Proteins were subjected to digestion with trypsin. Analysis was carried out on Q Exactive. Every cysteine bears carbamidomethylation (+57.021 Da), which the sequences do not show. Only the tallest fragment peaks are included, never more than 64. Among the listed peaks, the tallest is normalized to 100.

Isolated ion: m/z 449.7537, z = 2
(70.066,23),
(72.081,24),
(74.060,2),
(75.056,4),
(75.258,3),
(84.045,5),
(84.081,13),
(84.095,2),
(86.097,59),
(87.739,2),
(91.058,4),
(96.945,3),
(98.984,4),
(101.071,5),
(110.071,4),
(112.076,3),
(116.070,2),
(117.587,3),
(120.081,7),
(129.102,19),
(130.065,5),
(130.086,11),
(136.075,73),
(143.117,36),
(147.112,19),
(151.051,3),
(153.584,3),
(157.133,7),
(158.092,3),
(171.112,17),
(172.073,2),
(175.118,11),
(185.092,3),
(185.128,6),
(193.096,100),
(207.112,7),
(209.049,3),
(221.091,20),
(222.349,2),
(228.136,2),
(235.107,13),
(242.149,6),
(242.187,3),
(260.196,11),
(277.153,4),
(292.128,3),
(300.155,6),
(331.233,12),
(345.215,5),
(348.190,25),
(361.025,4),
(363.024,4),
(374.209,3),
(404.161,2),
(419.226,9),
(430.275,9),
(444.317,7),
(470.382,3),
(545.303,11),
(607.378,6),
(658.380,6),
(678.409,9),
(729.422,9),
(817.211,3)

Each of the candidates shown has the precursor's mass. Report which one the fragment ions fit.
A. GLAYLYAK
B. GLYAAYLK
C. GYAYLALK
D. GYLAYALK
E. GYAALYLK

(C)

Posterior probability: 0.99
Fragment matches: y1 = 147.11 | y2 = 260.20 | y3 = 331.23 | y4 = 444.32 | y5 = 607.38 | y6 = 678.41 | b2 = 221.09 | b3 = 292.13 | y1-H2O = 129.10 | y1-NH3 = 130.09 | y2-H2O = 242.19 | a2 = 193.10 | internal LA-CO = 157.13 | internal LA = 185.13 | internal YA-CO = 207.11 | internal YA = 235.11 | internal YL = 277.15 | internal AYL = 348.19 | internal AYLA = 419.23 | imm(K-NH3) = 84.08 | imm(L/I) = 86.10 | imm(Y) = 136.08
Likely also present: GIALDLAAR, 2+, precursor 450.27. Ions: b2 = 171.11 | y1 = 175.12 | b3 = 242.15 | y4 = 430.28 | y5 = 545.30 | y6 = 658.38 | y7 = 729.42